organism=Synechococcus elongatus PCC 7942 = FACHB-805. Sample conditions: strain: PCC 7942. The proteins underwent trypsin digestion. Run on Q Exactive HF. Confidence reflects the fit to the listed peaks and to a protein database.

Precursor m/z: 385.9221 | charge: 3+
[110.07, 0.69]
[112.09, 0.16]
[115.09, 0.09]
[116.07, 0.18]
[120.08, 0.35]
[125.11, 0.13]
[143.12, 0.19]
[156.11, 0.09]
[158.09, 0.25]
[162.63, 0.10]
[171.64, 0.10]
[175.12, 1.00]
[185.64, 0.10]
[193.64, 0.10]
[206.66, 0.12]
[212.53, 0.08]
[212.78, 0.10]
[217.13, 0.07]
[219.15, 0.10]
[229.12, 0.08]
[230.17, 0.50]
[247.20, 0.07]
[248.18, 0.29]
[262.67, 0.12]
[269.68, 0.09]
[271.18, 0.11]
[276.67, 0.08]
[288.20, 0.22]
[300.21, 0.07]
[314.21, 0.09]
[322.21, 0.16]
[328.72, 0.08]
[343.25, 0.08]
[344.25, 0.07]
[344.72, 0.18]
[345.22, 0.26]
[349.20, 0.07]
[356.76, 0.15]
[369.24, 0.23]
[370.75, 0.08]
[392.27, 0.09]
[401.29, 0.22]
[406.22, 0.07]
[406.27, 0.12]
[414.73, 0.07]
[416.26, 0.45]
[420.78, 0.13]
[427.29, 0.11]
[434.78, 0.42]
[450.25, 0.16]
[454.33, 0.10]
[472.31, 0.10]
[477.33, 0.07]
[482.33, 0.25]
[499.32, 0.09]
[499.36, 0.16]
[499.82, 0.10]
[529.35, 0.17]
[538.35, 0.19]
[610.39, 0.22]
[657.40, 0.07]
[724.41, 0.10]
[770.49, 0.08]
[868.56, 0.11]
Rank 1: (tmt)-RLQLAGIR (almost certain, 99%)
Mods: a TMT 6/10/11-plex tag on the N-terminus
Error: -0.5 ppm
Observed mass: 1154.744 Da
Residues the ladder does not order: none
Peak labels: 175.12 y1+, 230.17 tag ion, 416.26 y4+, 434.78 b6++, 345.22 y3+, 158.09 y1-NH3+, 482.33 b2-NH3+, 288.20 y2+, 610.39 b3-NH3+, 529.35 y5+, 112.09 Imm-R-NH3, 499.36 b2+, 406.27 b5++, 271.18 y2-NH3+, 868.56 b6+, 193.64 b1++, 314.21 b3++, 370.75 b4++, 770.49 y7+, 657.40 y6+